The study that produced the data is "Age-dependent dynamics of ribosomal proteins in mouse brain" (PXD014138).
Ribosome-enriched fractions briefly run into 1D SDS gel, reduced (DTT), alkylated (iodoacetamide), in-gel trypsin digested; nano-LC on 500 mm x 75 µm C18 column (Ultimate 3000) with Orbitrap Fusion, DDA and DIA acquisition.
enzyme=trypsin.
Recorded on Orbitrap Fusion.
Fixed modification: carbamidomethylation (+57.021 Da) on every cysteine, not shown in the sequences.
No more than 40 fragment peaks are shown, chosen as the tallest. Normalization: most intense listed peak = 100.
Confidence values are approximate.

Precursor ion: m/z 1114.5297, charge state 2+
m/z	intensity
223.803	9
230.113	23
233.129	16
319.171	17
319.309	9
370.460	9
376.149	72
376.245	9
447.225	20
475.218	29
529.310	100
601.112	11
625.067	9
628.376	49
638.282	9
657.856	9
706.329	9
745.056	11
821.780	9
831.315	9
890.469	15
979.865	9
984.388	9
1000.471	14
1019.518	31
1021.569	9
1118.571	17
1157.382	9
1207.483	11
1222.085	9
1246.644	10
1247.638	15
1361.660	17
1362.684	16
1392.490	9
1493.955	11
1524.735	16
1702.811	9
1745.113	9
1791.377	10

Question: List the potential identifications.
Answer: TQPYDVYDQVEFDVPIGSR 99%

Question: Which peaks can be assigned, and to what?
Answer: 319.171 is y_3 | 529.310 is y_5 | 628.376 is y_6 | 890.469 is y_8 | 1019.518 is y_9 | 1118.571 is y_10 | 1246.644 is y_11 | 1361.660 is y_12 | 1524.735 is y_13 | 230.113 is b_2 | 376.149 is int PYD | 475.218 is int PYDV | 638.282 is int PYDVY

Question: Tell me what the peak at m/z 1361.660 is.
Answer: m/z 1361.660: y_12, the last 12 residues (DQVEFDVPIGSR), charge 1+.

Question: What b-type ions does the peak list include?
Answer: b2.

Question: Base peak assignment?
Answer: The peak at m/z 529.310 is assigned to y_5, which represents the last 5 residues (PIGSR), charge 1+.

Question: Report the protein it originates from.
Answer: NADH dehydrogenase [ubiquinone] iron-sulfur protein 2, mitochondrial (Ndufs2, Q91WD5), residues 305 to 323.